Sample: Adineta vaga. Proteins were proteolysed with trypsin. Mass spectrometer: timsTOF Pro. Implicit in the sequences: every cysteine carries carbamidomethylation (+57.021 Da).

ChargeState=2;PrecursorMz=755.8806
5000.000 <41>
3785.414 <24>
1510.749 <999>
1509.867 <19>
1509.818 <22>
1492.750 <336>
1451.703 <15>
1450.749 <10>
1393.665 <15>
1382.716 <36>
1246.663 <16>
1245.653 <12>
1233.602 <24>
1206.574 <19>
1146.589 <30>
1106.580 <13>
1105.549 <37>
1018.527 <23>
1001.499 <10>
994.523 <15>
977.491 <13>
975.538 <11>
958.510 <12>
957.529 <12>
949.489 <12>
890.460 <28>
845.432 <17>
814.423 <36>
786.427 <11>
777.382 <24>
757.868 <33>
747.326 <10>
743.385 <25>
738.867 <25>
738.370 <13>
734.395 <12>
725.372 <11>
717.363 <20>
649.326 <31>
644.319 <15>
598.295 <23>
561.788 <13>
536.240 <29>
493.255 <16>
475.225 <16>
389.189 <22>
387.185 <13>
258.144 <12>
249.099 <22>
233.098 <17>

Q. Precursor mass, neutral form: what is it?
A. 1509.747 Da; that is (m/z − 1.00728) times 2.

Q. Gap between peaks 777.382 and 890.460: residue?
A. Subtraction gives 113.078, which matches the residue mass of leucine or isoleucine (L/I) (113.084).

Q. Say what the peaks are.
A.
- 536.240: y4
- 649.326: y5 +L
- 777.382: y6 +Q
- 890.460: y7 +L
- 1018.527: y8 +Q
- 1146.589: y9 +Q
- 1245.653: y10 +V
- 1382.716: y11 +H
- 493.255: b4
- 734.395: b6 +QL
- 975.538: b8 +QL
- 1106.580: b9 +M
- 258.144: y2-18
- 387.185: y3-18
- 1001.499: y8-17
- 249.099: b2-17
- 717.363: b6-17
- 845.432: b7-17
- 957.529: b8-18
- 958.510: b8-17
- 1246.663: y10 M+1

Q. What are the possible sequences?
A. QHVQQLQLMEEK, probability 0.90

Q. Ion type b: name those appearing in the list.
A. b4, b6, b8 and b9.

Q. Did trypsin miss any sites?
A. Missed sites: 0.